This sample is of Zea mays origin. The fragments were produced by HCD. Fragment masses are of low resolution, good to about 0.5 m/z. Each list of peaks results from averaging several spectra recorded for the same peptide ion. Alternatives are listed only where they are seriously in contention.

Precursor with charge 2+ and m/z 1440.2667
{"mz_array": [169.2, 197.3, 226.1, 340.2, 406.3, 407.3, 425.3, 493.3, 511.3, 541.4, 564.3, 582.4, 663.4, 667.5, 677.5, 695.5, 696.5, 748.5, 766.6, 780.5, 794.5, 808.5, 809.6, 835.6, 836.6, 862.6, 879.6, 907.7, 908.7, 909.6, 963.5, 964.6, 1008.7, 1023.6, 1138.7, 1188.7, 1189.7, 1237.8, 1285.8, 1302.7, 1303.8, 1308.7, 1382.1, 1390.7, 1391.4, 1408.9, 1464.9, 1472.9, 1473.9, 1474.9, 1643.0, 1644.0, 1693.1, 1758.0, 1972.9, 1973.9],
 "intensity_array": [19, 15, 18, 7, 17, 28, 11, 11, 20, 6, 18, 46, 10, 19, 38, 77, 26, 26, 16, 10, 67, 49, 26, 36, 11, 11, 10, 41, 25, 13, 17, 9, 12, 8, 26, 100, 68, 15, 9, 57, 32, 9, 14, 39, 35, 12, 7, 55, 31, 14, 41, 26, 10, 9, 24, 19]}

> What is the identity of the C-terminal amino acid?
The residue is lysine (K).

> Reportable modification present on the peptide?
No, nothing to report.

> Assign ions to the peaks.
y(3)+ (407.3), y(6)+ (677.5), y(7)+ (748.5), y(8)+ (835.6), y(9)+ (963.5), y(11)+ (1188.7), y(12)+ (1302.7), y(14)+ (1472.9), y(16)+ (1643.0), y(17)+ (1758.0), y(27)++ (1390.7), b(2)+ (197.3), b(8)+ (794.5), b(9)+ (907.7), b(10)+ (1008.7), b(12)+ (1237.8), b(15)+ (1464.9), y(12)-NH3+ (1285.8), b(7)-H2O+ (663.4), a(2)+ (169.2), a(6)+ (582.4), a(8)+ (766.6), a(9)+ or y(17)++ (879.6), y(8)+ isotope (836.6), b(9)+ isotope (908.7), y(9)+ isotope (964.6), y(11)+ isotope (1189.7), y(12)+ isotope (1303.8), y(14)+ isotope (1473.9), y(16)+ isotope (1644.0)

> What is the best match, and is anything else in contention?
1. VPPQTSAIITNDGIGINPQQSAGNVFLK (0.99)

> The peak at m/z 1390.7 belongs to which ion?
m/z 1390.7 is y(27)++: the last 27 residues (PPQTSAIITNDGIGINPQQSAGNVFLK), charge 2+.

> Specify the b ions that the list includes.
b2, b8, b9, b10, b12 and b15.

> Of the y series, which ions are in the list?
y3, y6, y7, y8, y9, y11, y12, y14, y16, y17 and y27.